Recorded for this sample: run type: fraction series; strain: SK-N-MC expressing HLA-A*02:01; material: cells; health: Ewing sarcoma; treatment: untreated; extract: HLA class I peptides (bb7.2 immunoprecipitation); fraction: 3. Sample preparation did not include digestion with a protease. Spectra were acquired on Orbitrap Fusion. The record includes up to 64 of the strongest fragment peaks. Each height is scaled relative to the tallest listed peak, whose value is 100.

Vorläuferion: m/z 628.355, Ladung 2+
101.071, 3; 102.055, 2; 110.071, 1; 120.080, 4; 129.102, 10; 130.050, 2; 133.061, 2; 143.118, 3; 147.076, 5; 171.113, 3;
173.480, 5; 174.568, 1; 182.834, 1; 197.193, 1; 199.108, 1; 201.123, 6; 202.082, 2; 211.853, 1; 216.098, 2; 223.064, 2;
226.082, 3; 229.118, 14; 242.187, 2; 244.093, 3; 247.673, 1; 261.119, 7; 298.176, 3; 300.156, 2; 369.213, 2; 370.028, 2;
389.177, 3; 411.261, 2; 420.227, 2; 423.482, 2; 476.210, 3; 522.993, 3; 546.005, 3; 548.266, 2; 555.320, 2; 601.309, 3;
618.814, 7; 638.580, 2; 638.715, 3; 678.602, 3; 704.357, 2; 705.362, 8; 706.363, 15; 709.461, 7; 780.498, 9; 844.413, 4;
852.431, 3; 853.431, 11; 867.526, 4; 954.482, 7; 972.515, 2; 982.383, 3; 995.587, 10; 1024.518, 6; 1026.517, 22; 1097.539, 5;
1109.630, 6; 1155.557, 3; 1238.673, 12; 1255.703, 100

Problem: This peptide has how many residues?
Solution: The peptide has 12 residues.

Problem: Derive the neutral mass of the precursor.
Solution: 1254.695 Da = 2 × (m/z − 1.00728).

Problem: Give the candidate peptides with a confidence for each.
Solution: {"GLLKPTVASQNQ": "99%"}

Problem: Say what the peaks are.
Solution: 1255.703 is precursor; 995.587 is b(10); 780.498 is b(8); 261.119 is y(2); 709.461 is b(7); 1109.630 is b(11); 147.076 is y(1); 867.526 is b(9); 844.413 is y(8); 298.176 is int(PTV); 476.210 is y(4); 171.113 is b(2); 244.093 is y(2)-NH3; 101.071 is imm Q; 143.118 is a(2); 389.177 is y(3); 972.515 is y(9); 130.050 is y(1)-NH3; 555.320 is b(11)²⁺; 369.213 is int(PTVA)

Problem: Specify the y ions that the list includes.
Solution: y1, y2, y3, y4, y8 and y9.